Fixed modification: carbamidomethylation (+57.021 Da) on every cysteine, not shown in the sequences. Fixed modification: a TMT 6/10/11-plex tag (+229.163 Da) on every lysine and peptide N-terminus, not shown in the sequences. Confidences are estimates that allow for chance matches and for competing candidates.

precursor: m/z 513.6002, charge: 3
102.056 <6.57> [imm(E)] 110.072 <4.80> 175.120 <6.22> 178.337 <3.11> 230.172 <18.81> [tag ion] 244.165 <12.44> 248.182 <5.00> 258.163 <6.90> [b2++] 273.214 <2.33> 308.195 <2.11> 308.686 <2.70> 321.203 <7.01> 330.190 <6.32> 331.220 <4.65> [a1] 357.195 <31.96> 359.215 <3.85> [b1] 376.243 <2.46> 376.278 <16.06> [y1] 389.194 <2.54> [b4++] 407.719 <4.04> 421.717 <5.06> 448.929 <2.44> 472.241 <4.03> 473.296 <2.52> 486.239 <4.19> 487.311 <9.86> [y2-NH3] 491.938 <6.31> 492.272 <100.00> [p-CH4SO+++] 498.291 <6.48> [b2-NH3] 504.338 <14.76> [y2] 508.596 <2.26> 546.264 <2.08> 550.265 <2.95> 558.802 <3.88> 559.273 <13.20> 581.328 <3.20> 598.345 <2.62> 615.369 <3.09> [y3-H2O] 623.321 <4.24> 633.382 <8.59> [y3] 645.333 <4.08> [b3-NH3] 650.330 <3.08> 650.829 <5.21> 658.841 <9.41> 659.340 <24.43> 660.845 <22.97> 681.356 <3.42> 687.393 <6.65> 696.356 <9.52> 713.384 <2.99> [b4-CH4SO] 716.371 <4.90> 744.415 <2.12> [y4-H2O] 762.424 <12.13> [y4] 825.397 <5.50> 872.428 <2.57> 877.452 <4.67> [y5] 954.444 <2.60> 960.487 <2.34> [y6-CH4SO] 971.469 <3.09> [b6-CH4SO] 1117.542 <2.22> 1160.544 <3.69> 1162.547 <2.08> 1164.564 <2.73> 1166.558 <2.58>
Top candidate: ERM[+15.9949]DEEQK
How sure: secure, 99%
Chemical formula: C57[13C]8H109N15[15N]2O23S
Calculated monoisotopic mass: 1537.7812 Da
Precursor mass error: -1.6 ppm
Bonds covered: 7 of 7
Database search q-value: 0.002
From protein: Secretogranin-2 (SCG2, P13521)
Protein positions: 217-224
Organism: Homo sapiens
Precursor neutral mass: 1537.779 Da
Order not shown by the fragments: none

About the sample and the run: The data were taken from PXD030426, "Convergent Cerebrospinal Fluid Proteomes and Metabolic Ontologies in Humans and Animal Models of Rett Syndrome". Species listed for the study: Homo sapiens and Rattus norvegicus. Peptides were generated by digestion with trypsin. Mass spectrometer Orbitrap Fusion Lumos, fragmentation HCD.